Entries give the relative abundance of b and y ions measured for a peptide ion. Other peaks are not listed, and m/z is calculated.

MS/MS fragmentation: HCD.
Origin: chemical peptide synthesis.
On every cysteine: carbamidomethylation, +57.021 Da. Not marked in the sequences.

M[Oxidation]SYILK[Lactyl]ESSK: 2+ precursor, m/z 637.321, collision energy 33
-----
147.113/0.33 (y1)
234.145/0.08 (y2)
235.075/0.54 (b2)
321.177/0.26 (y3)
382.213/0.05 (y6++)
398.138/0.44 (b3)
450.219/0.26 (y4)
511.222/0.09 (b4)
650.336/0.53 (y5)
763.420/1.00 (y6)
876.504/0.59 (y7)
1039.567/0.37 (y8)
1126.599/0.18 (y9)
-----

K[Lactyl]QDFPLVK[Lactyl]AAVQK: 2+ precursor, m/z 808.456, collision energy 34
-----
147.113/0.09 (y1)
275.171/0.12 (y2)
329.182/0.60 (b2)
374.240/0.08 (y3)
444.209/0.85 (b3)
445.277/0.19 (y4)
516.314/0.23 (y5)
550.803/0.05 (b8++)
591.277/0.05 (b4)
716.430/0.36 (y6)
801.414/0.05 (b6)
815.499/0.13 (y7)
900.483/0.08 (b7)
928.583/0.08 (y8)
1025.635/1.00 (y9)
1172.704/0.19 (y10)
1287.731/0.39 (y11)
-----

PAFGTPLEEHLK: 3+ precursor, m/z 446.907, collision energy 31
-----
147.113/0.37 (y1)
169.097/0.57 (b2)
260.197/0.18 (y2)
316.166/0.14 (b3)
328.174/0.02 (y5++)
373.187/0.20 (b4)
384.716/0.03 (y6++)
397.256/0.29 (y3)
433.243/0.61 (y7++)
474.235/1.00 (b5)
483.766/0.02 (y8++)
526.298/0.34 (y4)
540.261/0.01 (b10++)
571.287/0.09 (b6)
585.811/0.01 (y10++)
655.341/0.95 (y5)
684.372/0.08 (b7)
768.425/0.43 (y6)
865.478/0.43 (y7)
942.457/0.01 (b9)
966.525/0.03 (y8)
1023.547/0.11 (y9)
-----

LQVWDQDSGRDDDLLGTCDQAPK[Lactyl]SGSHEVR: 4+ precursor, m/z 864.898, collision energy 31
-----
175.119/0.15 (y1)
242.150/1.00 (b2)
270.648/0.02 (y4++)
274.187/0.07 (y2)
314.164/0.01 (y5++)
341.218/0.25 (b3)
403.230/0.05 (y3)
486.249/0.01 (y8++)
527.298/0.06 (b4)
534.775/0.35 (y9++)
540.289/0.05 (y4)
570.294/0.14 (y10++)
593.286/0.01 (b10++)
627.321/0.03 (y5)
634.323/0.04 (y11++)
642.325/0.04 (b5)
684.342/0.11 (y6)
691.837/0.03 (y12++)
765.826/0.05 (b13++)
770.383/0.03 (b6)
771.374/0.18 (y7)
822.368/0.12 (b14++)
850.886/0.12 (y15++)
878.910/0.02 (b15++)
896.073/0.02 (b23+++)
896.404/0.02 (y24+++)
907.421/0.05 (b16++)
907.429/0.02 (y16++)
957.945/0.01 (b17++)
963.971/0.01 (y17++)
971.490/0.05 (y8)
972.442/0.01 (b8)
1068.543/0.75 (y9)
1136.511/0.01 (y20++)
1139.580/0.10 (y10)
1159.503/0.01 (b20++)
1243.072/0.02 (y22++)
1267.639/0.04 (y11)
1382.666/0.01 (y12)
1530.646/0.02 (b13)
1643.730/0.01 (b14)
1672.248/0.01 (y29++)
1700.766/0.01 (y15)
1756.814/0.01 (b15)
1813.850/0.01 (y16)
-----

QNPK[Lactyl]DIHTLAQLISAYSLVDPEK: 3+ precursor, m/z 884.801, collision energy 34
-----
147.113/0.15 (y1)
243.109/0.32 (b2)
276.155/0.05 (y2)
340.162/0.07 (b3)
373.208/1.00 (y3)
488.235/0.34 (y4)
587.304/0.34 (y5)
595.812/0.10 (b10++)
659.841/0.16 (b11++)
700.388/0.10 (y6)
767.412/0.06 (y14++)
787.420/0.29 (y7)
950.483/0.24 (y8)
1021.520/0.18 (y9)
1108.552/0.69 (y10)
1190.616/0.10 (b10)
1205.647/0.08 (y21++)
1221.636/0.35 (y11)
1334.720/0.08 (y12)
1462.779/0.05 (y13)
-----

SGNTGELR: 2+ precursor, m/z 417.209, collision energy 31
-----
145.061/0.22 (b2)
175.119/0.20 (y1)
237.637/0.01 (y4++)
259.104/0.08 (b3)
288.203/0.21 (y2)
345.182/0.01 (y6++)
360.151/0.03 (b4)
417.246/1.00 (y3)
474.267/0.36 (y4)
575.315/0.30 (y5)
659.299/0.01 (b7)
689.358/0.16 (y6)
746.379/0.04 (y7)
-----

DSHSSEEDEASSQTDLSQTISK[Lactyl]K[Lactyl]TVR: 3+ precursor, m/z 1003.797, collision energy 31
-----
175.119/0.44 (y1)
274.187/0.22 (y2)
322.120/0.03 (b6++)
340.125/0.17 (b3)
375.235/0.12 (y3)
427.157/0.07 (b4)
508.676/0.19 (b9++)
544.194/0.12 (b10++)
575.351/0.45 (y4)
587.710/0.11 (b11++)
631.226/0.14 (b12++)
775.467/0.17 (y5)
803.293/0.41 (b15++)
862.499/0.96 (y6)
887.301/0.05 (b8)
903.351/0.42 (b17++)
975.583/0.42 (y7)
1016.344/0.13 (b9)
1076.631/1.00 (y8)
1087.381/0.06 (b10)
1174.413/0.17 (b11)
1291.722/0.41 (y10)
1404.806/0.03 (y11)
1519.833/0.26 (y12)
-----

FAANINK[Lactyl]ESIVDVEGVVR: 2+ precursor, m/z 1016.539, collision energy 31
-----
175.119/0.38 (y1)
219.113/0.53 (b2)
274.187/0.28 (y2)
290.150/0.25 (b3)
373.256/0.05 (y3)
404.193/0.67 (b4)
430.277/0.69 (y4)
517.277/0.65 (b5)
559.320/0.49 (y5)
631.320/0.20 (b6)
658.388/0.37 (y6)
701.383/0.01 (y12++)
758.404/0.04 (y13++)
773.415/0.83 (y7)
814.946/0.03 (y14++)
831.436/0.20 (b7)
872.484/0.81 (y8)
879.949/0.05 (b16++)
960.479/0.17 (b8)
985.568/0.31 (y9)
1047.510/0.01 (b9)
1072.600/0.94 (y10)
1160.595/0.07 (b10)
1201.642/1.00 (y11)
1259.663/0.01 (b11)
1401.758/0.48 (y12)
1473.758/0.01 (b13)
1515.801/0.84 (y13)
1602.801/0.04 (b14)
1628.885/0.16 (y14)
1742.928/0.01 (y15)
1813.965/0.05 (y16)
-----

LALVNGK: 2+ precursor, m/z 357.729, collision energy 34
-----
147.113/0.34 (y1)
185.128/0.53 (b2)
204.134/0.47 (y2)
318.177/1.00 (y3)
417.246/0.40 (y4)
530.330/0.32 (y5)
601.367/0.29 (y6)
-----

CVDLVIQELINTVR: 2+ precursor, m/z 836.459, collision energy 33
-----
175.119/0.36 (y1)
260.106/0.29 (b2)
375.133/1.00 (b3)
375.235/0.06 (y3)
488.217/0.30 (b4)
489.278/0.16 (y4)
587.286/0.08 (b5)
602.362/0.10 (y5)
715.446/0.14 (y6)
844.489/0.14 (y7)
972.547/0.26 (y8)
1085.631/0.51 (y9)
1184.700/0.21 (y10)
1412.811/0.10 (y12)
-----